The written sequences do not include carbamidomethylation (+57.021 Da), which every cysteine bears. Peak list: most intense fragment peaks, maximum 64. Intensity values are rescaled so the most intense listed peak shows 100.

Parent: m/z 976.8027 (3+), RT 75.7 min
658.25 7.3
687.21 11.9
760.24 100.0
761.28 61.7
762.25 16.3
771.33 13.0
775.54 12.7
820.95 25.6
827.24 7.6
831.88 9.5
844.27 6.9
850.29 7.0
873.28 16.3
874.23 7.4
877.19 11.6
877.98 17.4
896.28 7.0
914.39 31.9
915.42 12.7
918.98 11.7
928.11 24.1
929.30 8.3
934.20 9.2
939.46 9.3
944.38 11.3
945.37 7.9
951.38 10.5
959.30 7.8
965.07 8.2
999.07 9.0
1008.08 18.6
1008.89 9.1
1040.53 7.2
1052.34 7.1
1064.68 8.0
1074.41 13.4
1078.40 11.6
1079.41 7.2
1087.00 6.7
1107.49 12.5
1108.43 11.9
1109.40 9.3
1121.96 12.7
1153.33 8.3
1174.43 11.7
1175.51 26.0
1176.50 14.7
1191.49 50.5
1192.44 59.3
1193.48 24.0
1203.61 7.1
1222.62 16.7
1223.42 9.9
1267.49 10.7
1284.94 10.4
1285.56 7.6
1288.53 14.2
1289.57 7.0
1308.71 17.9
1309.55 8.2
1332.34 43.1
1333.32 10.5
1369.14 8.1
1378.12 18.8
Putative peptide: AGHPFMWN(deam)Q(deam)HLGYVLTCPSNLGTGLR
Probability correct: 80%
Close rivals: none close
Fragment annotation:
658.25 7.3 = ?
687.21 11.9 = ?
760.24 100.0 = ?
761.28 61.7 = ?
762.25 16.3 = ?
771.33 13.0 = b_13^2
775.54 12.7 = ?
820.95 25.6 = b_14^2
827.24 7.6 = b_7
831.88 9.5 = ?
844.27 6.9 = ?
850.29 7.0 = ?
873.28 16.3 = ?
874.23 7.4 = ?
877.19 11.6 = ?
877.98 17.4 = ?
896.28 7.0 = ?
914.39 31.9 = y_9
915.42 12.7 = y_9 13C
918.98 11.7 = b_16-H2O^2 or b_25^3
928.11 24.1 = ?
929.30 8.3 = ?
934.20 9.2 = ?
939.46 9.3 = ?
944.38 11.3 = ?
945.37 7.9 = ?
951.38 10.5 = ?
959.30 7.8 = ?
965.07 8.2 = ?
999.07 9.0 = ?
1008.08 18.6 = b_17^2
1008.89 9.1 = ?
1040.53 7.2 = ?
1052.34 7.1 = ?
1064.68 8.0 = ?
1074.41 13.4 = y_10
1078.40 11.6 = ?
1079.41 7.2 = ?
1087.00 6.7 = ?
1107.49 12.5 = ?
1108.43 11.9 = ?
1109.40 9.3 = ?
1121.96 12.7 = ?
1153.33 8.3 = ?
1174.43 11.7 = ?
1175.51 26.0 = y_11
1176.50 14.7 = y_11 13C
1191.49 50.5 = ?
1192.44 59.3 = ?
1193.48 24.0 = ?
1203.61 7.1 = ?
1222.62 16.7 = ?
1223.42 9.9 = ?
1267.49 10.7 = ?
1284.94 10.4 = ?
1285.56 7.6 = ?
1288.53 14.2 = y_12
1289.57 7.0 = y_12 13C
1308.71 17.9 = ?
1309.55 8.2 = ?
1332.34 43.1 = y_23^2
1333.32 10.5 = ?
1369.14 8.1 = ?
1378.12 18.8 = ?

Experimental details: Digested with trypsin. Method used for fragmentation: CID. Expect fragment mass errors of up to 0.5 m/z.